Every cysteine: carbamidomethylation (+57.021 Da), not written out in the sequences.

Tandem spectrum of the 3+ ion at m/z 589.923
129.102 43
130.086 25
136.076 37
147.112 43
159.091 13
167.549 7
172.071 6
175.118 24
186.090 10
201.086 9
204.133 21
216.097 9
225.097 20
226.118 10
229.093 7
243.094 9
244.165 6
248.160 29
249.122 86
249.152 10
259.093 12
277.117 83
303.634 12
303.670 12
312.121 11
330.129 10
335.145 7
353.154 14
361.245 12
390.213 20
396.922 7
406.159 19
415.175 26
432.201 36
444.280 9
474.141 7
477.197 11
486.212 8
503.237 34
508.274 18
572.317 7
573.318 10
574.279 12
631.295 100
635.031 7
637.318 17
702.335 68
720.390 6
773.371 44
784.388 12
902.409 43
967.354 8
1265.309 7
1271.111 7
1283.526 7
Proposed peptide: SQHSSGNGNDFEM(ox)ITK
Posterior probability: 99%
Mods: oxidation on M13 | Elemental formula: C71H110N22O29S | Source protein: Translocation protein SEC62 (SEC62, Q99442) | Organism: Homo sapiens | Observed mass: 1766.747 Da
What each peak is:
y1-18: 129.102
y1: 147.112
y2: 248.160
y1-17: 130.086
y4: 508.274
y5: 637.318
b3: 353.154
y6: 784.388
y3: 361.245
y5-64: 573.318
b2: 216.097
y4-64: 444.280
b10-17: 967.354
b3-18: 335.145
y6-64: 720.390
Another precursor seems to contribute: FEEAAGAAPCR, 2+, precursor 589.77. Ions: y1 175.118, b2 277.117, b3 406.159, y3 432.201, b4 477.197, y4 503.237, y6 631.295, y7 702.335, y8 773.371, y9 902.409

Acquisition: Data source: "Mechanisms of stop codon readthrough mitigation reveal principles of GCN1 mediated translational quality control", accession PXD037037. Species in the dataset: Caenorhabditis elegans and Homo sapiens. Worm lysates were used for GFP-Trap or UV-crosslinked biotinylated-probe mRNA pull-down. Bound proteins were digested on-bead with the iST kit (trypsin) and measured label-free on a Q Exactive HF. The digestion used trypsin. Acquired on Q Exactive HF with HCD.